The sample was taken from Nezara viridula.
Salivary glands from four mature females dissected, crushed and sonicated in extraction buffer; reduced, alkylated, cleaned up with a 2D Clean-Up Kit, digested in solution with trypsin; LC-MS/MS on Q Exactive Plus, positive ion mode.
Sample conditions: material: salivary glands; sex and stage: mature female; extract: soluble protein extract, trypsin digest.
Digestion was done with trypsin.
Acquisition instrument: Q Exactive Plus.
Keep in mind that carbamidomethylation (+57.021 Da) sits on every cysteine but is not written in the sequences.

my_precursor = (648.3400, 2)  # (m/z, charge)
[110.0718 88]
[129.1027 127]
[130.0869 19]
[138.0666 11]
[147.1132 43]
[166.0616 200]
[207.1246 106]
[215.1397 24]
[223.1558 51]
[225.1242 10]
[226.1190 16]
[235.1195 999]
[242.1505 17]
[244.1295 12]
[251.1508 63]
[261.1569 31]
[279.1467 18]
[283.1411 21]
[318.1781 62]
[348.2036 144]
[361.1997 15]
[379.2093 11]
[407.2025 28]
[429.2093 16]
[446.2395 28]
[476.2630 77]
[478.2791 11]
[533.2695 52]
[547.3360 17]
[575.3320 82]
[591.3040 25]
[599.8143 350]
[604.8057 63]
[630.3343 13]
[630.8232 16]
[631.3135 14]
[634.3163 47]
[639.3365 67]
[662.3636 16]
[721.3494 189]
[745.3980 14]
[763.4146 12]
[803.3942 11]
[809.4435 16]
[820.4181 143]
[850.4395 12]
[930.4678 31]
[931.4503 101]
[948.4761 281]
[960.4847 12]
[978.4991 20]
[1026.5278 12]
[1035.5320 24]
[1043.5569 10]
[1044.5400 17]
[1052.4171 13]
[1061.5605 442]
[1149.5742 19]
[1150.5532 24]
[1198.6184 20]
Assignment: PHIQVSTSQGNK, probability 0.99
Mods: none; Formula: C54H90N18O19; Calculated monoisotopic mass: 1294.6630 Da; Mass error: +1.9 ppm; Intensity explained: 88%; Backbone bonds with an ion: 11 of 11; From protein: Endoplasmic reticulum chaperone BIP (NEZAVI_LOCUS11032, A0A9P0HHD9); Protein positions: 125-136; Observed mass: 1294.665 Da; Order not fixed by the main ion series: none
Fragment ions:
imm H	110.0718
y1-18	129.1027
y1-17	130.0869
y1	147.1132
a2	207.1246
internal-HI-28	223.1558
b2	235.1195
internal-IQ	242.1505
y2-17	244.1295
internal-HI	251.1508
y2	261.1569
y3	318.1781
b3	348.2036
internal-HIQ	379.2093
y4-17	429.2093
y4	446.2395
b4	476.2630
internal-HIQV	478.2791
y5	533.2695
a5	547.3360
b5	575.3320
y11-17^2+	591.3040
y11^2+	599.8143
y6	634.3163
precursor-18^2+	639.3365
b6	662.3636
y7	721.3494
b7-18	745.3980
b7	763.4146
y8-17	803.3942
y8	820.4181
b8	850.4395
y9-18	930.4678
y9-17	931.4503
y9	948.4761
b9-18	960.4847
b9	978.4991
b10	1035.5320
y10-18	1043.5569
y10-17	1044.5400
y10	1061.5605
b11	1149.5742
y11	1198.6184